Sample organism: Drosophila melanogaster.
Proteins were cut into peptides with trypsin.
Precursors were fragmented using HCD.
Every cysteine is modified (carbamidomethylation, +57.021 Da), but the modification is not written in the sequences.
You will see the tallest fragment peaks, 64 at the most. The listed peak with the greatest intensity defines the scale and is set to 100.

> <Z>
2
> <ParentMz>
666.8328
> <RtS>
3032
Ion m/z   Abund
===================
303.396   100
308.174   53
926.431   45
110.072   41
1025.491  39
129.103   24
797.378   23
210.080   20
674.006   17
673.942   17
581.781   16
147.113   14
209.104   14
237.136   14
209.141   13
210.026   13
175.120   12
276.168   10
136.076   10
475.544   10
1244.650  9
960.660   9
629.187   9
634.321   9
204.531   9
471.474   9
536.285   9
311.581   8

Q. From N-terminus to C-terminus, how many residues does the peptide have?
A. The peptide is 11 residues long.

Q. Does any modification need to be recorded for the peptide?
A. No, there is none to report.

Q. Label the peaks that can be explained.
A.
175.120	y1
276.168	y2
634.321	y5
797.378	y6
926.431	y7
1025.491	y8
581.781	y9++
308.174	b3
536.285	b5
209.104	int. AH
209.141	int. HV-CO
237.136	int. HV
110.072	Imm-H
136.076	Imm-Y

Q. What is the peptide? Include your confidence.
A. VAHVEYQTETR
Confidence: almost certain, 99%

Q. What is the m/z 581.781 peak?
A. m/z 581.781 is identified as y9++, representing the last 9 residues (HVEYQTETR), charge 2+.

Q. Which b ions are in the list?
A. b3 and b5.

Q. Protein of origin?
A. Elongation factor Tu (EfTuM, Q86NS6), residues 135 to 145 (not unique: other genes encoding it, 1).